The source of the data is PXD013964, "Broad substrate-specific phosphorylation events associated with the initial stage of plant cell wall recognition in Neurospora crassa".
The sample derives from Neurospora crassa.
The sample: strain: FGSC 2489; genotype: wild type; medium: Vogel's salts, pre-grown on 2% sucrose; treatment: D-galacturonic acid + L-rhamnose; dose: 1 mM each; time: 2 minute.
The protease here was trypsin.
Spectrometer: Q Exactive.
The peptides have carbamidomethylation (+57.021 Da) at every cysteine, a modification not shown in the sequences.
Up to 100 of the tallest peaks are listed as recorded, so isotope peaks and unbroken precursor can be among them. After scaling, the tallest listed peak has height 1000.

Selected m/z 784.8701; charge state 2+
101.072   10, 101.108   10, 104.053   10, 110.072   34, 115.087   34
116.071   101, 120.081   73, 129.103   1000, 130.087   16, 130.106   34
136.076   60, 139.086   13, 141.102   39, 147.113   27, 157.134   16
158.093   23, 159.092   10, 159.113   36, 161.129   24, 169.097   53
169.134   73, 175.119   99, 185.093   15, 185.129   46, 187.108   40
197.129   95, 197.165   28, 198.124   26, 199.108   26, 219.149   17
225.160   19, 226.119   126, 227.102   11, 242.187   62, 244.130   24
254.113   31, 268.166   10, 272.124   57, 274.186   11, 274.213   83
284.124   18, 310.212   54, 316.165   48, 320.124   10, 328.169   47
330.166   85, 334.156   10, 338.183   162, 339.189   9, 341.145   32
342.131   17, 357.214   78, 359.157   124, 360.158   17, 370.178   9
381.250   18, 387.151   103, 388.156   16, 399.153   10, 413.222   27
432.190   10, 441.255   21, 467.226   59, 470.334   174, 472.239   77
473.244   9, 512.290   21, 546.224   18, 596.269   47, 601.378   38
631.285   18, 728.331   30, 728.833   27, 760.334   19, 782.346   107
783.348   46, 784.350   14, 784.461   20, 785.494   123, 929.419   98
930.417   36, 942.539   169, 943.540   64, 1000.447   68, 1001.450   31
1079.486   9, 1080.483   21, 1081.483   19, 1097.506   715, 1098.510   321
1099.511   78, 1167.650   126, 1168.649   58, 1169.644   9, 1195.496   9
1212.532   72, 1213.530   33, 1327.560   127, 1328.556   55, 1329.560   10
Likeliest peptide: IKDDPAFWEEYR
P(correct): 99%
Calculated mass: 1567.7307 Da | Matched intensity: 46% | Bond coverage: 11 of 11 | Source protein: Tryptophan synthase (trp-3, P13228) | Residues: 340-351 | Precursor neutral mass: 1567.726 Da
Assigned peaks: 175.119 y1 | 338.183 y2 | 467.226 y3 | 596.269 y4 | 782.346 y5 | 929.419 y6 | 1000.447 y7 | 1097.506 y8 | 1212.532 y9 | 1327.560 y10 | 728.331 y11++ | 242.187 b2 | 357.214 b3 | 472.239 b4 | 158.093 y1-NH3 | 1079.486 y8-H2O | 1080.483 y8-NH3 | 1195.496 y9-NH3 | 225.160 b2-NH3 | 284.124 internal DPA | 316.165 internal PAF | 359.157 internal KDD | 399.153 internal DDPA | 631.285 internal PAFWE | 760.334 internal PAFWEE | 101.108 K immonium | 120.081 F immonium | 136.076 Y immonium | 159.092 W immonium | 339.189 y2 13C | 360.158 internal KDD 13C | 473.244 b4 13C | 728.833 y11++ 13C | 783.348 y5 13C | 784.350 y5 13C2 | 930.417 y6 13C | 1001.450 y7 13C | 1081.483 y8-NH3 13C | 1098.510 y8 13C | 1099.511 y8 13C2 | 1213.530 y9 13C | 1328.556 y10 13C | 1329.560 y10 13C2